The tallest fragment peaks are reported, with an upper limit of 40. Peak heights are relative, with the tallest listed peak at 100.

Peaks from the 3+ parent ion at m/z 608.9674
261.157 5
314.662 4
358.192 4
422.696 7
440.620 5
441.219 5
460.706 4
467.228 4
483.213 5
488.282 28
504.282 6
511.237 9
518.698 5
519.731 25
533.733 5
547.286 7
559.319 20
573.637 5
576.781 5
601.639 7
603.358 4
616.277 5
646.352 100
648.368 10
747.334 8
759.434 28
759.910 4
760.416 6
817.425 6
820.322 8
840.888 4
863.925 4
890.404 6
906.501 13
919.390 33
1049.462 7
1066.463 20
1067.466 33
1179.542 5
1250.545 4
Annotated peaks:
ion	m/z
y6	646.352
b8	919.390
y4	488.282
y7	759.434
b9	1066.463
y5	559.319
y8	906.501
b10	1179.542
b9^2+	533.733
b5-NH3	616.277
First choice: VFDRDNN[Deamidated]GFISAAELR (fair)
Precursor neutral mass: 1823.880 Da

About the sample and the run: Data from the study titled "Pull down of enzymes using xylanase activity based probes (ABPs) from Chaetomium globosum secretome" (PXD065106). Sample: Chaetomium globosum. Conditions of this sample: material: secretome; medium: Mandels medium with 10 g/L arabinoxylan; extract: streptavidin bead pull-down, tryptic digest. Cleaved with trypsin. Acquired on timsTOF HT.